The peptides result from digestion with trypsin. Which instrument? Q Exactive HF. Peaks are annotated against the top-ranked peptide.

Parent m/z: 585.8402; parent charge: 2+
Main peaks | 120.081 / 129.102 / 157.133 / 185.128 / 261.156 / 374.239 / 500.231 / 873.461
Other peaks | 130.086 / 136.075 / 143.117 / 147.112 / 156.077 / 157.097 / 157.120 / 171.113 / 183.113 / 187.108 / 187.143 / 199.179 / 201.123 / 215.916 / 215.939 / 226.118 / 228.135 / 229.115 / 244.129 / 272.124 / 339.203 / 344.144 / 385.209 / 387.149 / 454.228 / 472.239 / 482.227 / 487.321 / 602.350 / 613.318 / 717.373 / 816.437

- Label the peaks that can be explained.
  147.112 (y1) | 261.156 (y2) | 374.239 (y3) | 487.321 (y4) | 602.350 (y5) | 717.373 (y6) | 816.437 (y7) | 873.461 (y8) | 185.128 (b2) | 129.102 (y1-H2O) | 130.086 (y1-NH3) | 244.129 (y2-NH3) | 157.133 (a2) | 143.117 (int. IG-CO) | 157.097 (int. GV) | 171.113 (int. IG) | 228.135 (int. LN) | 272.124 (int. GVD) | 344.144 (int. DDL) | 385.209 (int. IGVD) | 387.149 (int. GVDD)

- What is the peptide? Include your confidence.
  ALIGVDDLLNK - very strong, 99%

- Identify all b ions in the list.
  b2.

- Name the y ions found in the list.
  y1, y2, y3, y4, y5, y6, y7 and y8.

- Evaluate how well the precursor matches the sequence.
  A theoretical m/z of 585.8401 puts the error at +0.2 ppm.